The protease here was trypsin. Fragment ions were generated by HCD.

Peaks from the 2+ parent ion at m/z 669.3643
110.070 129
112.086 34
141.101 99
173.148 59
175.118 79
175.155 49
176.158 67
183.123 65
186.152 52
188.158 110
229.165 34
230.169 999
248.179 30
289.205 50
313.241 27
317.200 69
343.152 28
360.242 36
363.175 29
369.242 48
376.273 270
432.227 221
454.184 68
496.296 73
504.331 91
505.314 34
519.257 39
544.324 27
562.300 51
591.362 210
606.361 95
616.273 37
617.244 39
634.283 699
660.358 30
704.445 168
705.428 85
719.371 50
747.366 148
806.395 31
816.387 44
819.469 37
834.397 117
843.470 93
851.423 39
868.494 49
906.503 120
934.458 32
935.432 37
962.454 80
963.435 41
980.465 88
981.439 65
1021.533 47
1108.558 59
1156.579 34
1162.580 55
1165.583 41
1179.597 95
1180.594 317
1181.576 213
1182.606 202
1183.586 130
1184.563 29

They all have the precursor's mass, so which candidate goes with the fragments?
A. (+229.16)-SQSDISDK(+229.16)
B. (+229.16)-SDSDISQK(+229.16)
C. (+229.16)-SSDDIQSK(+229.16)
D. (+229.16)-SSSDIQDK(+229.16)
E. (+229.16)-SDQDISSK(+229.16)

Option B, (+229.16)-SDSDISQK(+229.16).

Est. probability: 99%
Fragment annotation: cleaved tag (230.169), a(1) (289.205), b(1) (317.200), y(1) (376.273), b(2) (432.227), y(2) (504.331), b(3) (519.257), y(3) (591.362), b(4)-H2O (616.273), b(4) (634.283), parent-H2O++ (660.358), y(4) (704.445), a(5) (719.371), b(5) (747.366), b(6)-H2O (816.387), y(5) (819.469), b(6) (834.397), y(6) (906.503), a(7) (934.458), b(7) (962.454), y(7) (1021.533)